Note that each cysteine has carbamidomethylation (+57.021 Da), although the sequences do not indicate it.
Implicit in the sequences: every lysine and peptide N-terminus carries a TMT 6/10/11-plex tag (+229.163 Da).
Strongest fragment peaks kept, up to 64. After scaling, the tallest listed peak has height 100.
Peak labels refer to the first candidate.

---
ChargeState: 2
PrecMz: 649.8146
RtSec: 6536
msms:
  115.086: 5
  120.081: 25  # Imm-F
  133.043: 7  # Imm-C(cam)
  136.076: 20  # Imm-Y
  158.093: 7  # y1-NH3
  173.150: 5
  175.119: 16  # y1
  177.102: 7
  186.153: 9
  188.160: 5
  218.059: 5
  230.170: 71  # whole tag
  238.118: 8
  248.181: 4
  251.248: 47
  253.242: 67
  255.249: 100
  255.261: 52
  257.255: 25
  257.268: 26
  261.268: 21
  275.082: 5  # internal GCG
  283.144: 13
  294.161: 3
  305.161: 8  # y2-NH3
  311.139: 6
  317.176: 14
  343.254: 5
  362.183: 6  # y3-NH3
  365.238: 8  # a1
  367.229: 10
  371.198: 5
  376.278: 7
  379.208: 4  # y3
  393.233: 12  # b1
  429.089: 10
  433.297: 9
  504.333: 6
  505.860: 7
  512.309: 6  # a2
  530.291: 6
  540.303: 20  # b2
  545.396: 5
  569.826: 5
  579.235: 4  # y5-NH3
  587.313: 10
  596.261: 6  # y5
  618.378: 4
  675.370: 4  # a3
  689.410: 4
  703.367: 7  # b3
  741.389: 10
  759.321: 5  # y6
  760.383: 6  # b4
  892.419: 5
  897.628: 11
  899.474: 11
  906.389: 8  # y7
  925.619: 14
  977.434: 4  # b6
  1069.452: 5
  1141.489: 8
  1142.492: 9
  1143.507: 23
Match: YFYGCGFR, 0.99
Molecular formula: C59[13C]4H84N13[15N]O14S; Calculated monoisotopic mass: 1297.6117 Da; Precursor mass error: +2.3 ppm; Cleavages seen: 7 of 7; Observed mass: 1297.615 Da
Looks chimeric with: HYGPGWLSMANAGK, 3+, precursor 649.68. Ions: 376.28 = y1 | 433.30 = y2 | 504.33 = y3 | 530.29 = b2 | 587.31 = b3 | 618.38 = y4 | 689.41 = y5 | 741.39 = b5

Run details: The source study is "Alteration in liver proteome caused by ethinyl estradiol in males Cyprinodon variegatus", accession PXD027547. Species: Cyprinodon variegatus. Experimental condition: run type: fraction series; material: liver; sex: male; TMT mix: 5 ethinyl estradiol 100 ng/L pools and 5 solvent control (DMSO) pools; time: 7 days exposure. Protein digestion was performed with trypsin. The data come from LTQ Orbitrap Elite.